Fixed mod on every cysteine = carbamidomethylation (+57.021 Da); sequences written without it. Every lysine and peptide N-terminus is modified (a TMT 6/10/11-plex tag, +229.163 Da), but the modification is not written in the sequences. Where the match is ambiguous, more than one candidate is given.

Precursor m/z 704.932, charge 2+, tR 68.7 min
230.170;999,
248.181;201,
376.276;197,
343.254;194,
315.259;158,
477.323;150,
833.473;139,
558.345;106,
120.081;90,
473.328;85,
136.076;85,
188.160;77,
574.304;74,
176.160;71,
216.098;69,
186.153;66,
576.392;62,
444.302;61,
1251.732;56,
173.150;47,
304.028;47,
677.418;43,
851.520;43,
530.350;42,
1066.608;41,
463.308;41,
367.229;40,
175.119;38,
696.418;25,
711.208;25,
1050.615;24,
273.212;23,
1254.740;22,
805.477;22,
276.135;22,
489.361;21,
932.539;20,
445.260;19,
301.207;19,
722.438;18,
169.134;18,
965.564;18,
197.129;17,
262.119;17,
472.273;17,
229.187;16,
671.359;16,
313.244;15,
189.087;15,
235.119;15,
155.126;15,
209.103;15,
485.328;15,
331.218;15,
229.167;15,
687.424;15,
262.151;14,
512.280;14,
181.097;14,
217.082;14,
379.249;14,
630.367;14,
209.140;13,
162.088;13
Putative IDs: {"LTNFQVTK": 0.99}
Modified residues: only the fixed ones | Molecular formula: C59[13C]8H111N13[15N]2O17 | Explained intensity: 60% | Bond coverage: 6 of 7 | Species: Mus musculus | Precursor neutral mass: 1407.849 Da
Fragment annotation:
230.170;999 tag ion,
248.181;201 unassigned,
376.276;197 y1,
343.254;194 b1,
315.259;158 a1,
477.323;150 y2,
833.473;139 b5,
558.345;106 b3,
120.081;90 immonium F,
473.328;85 unassigned,
136.076;85 unassigned,
188.160;77 unassigned,
574.304;74 unassigned,
176.160;71 unassigned,
216.098;69 unassigned,
186.153;66 unassigned,
576.392;62 y3,
444.302;61 b2,
1251.732;56 unassigned,
173.150;47 unassigned,
304.028;47 unassigned,
677.418;43 unassigned,
851.520;43 y5,
530.350;42 a3,
1066.608;41 y7,
463.308;41 unassigned,
367.229;40 unassigned,
175.119;38 unassigned,
696.418;25 parent-NH3++,
711.208;25 unassigned,
1050.615;24 unassigned,
273.212;23 unassigned,
1254.740;22 unassigned,
805.477;22 a5,
276.135;22 unassigned,
489.361;21 unassigned,
932.539;20 b6,
445.260;19 unassigned,
301.207;19 unassigned,
722.438;18 unassigned,
169.134;18 unassigned,
965.564;18 y6,
197.129;17 unassigned,
262.119;17 unassigned,
472.273;17 unassigned,
229.187;16 unassigned,
671.359;16 unassigned,
313.244;15 unassigned,
189.087;15 unassigned,
235.119;15 unassigned,
155.126;15 unassigned,
209.103;15 unassigned,
485.328;15 unassigned,
331.218;15 unassigned,
229.167;15 unassigned,
687.424;15 y4-NH3,
262.151;14 unassigned,
512.280;14 unassigned,
181.097;14 unassigned,
217.082;14 unassigned,
379.249;14 unassigned,
630.367;14 unassigned,
209.140;13 unassigned,
162.088;13 unassigned

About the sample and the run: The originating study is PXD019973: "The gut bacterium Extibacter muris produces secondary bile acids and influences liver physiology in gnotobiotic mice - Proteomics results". organism=Mus musculus. Recorded for this sample: material: liver. Digestion: trypsin. Instrument | Q Exactive HF.